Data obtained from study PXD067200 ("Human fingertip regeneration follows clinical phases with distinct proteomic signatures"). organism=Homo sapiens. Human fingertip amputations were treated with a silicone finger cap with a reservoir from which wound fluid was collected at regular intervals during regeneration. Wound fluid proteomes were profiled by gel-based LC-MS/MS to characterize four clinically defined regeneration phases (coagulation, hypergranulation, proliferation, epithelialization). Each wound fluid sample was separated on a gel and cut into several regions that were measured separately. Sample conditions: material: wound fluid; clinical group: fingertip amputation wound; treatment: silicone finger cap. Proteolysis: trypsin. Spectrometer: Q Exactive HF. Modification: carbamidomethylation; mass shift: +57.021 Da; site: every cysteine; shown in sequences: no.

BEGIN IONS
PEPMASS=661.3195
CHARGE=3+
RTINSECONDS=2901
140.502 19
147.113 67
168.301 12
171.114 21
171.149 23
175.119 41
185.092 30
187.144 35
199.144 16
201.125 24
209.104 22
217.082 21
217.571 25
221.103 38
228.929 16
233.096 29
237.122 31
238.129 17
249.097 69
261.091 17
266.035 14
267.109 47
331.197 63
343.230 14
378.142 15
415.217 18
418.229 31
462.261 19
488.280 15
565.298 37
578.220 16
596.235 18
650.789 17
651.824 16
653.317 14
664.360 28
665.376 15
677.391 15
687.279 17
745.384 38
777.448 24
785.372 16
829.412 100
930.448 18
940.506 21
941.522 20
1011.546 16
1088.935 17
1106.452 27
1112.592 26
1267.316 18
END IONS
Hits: {"EHEEAHHTAYLVFSPSK": "99%"}
Formula: C89H128N24O28
Monoisotopic mass: 1980.9330 Da
Backbone bonds with an ion: 11 of 16
From protein: Alpha-2-macroglobulin (A2M, P01023)
Species: Homo sapiens
Measured neutral mass: 1980.937 Da
Residues whose order the peaks leave open: E1-H2, E3-A5, P15-S16
Identified fragments: {"147.11": "y1", "249.10": "b2-H2O", "267.11": "b2", "331.20": "y3", "378.14": "b3-H2O", "418.23": "y4", "565.30": "y5", "578.22": "b5-H2O", "596.24": "b5", "650.79": "b11-H2O++", "664.36": "y6", "777.45": "y7", "940.51": "y8", "1011.55": "y9", "1112.59": "y10"}